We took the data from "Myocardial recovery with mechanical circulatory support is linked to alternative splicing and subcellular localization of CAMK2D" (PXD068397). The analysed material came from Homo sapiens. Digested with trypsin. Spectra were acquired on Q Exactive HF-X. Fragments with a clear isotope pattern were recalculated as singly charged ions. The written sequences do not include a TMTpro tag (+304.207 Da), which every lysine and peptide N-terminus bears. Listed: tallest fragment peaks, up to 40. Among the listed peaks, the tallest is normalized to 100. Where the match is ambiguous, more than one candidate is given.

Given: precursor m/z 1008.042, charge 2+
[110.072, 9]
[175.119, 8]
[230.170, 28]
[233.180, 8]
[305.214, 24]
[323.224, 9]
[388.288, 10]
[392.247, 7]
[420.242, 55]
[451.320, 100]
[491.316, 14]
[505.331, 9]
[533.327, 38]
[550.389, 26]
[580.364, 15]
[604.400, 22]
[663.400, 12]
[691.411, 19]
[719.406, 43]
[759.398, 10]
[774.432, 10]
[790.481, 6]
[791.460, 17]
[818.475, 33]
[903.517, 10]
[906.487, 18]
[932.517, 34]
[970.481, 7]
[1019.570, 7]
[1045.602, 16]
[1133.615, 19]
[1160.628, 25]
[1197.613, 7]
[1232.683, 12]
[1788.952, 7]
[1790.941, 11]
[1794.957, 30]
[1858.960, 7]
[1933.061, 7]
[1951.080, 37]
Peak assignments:
451.320  y(1) +K
580.364  y(2) +E
970.481  y(5) +DQM(ox)
1197.613  y(7) +NI
420.242  b(1) +D
533.327  b(2) +L
719.406  b(3) +W
818.475  b(4) +V
932.517  b(5) +N
1045.602  b(6) +I
1160.628  b(7) +D
663.400  y(3)-CH4SO
791.460  y(4)-CH4SO
906.487  y(5)-CH4SO
1019.570  y(6)-CH4SO
1133.615  y(7)-CH4SO
1232.683  y(8)-CH4SO
392.247  a(1)
505.331  a(2)
691.411  a(3)
790.481  a(4)
305.214  whole tag
Assignment: DLWVNIDQM(ox)EK (confidence 99%)
Modified residues: oxidation on M9 | Molecular formula: C77[13C]14H145N17[15N]4O27S | Monoisotopic mass: 2014.0691 Da | Intensity explained: 67% | Cleavages seen: 9 of 10 | Source protein: Plexin domain-containing protein 2 (PLXDC2, Q6UX71) | Residues: 130-140 | Residues whose order the peaks leave open: Q8-M9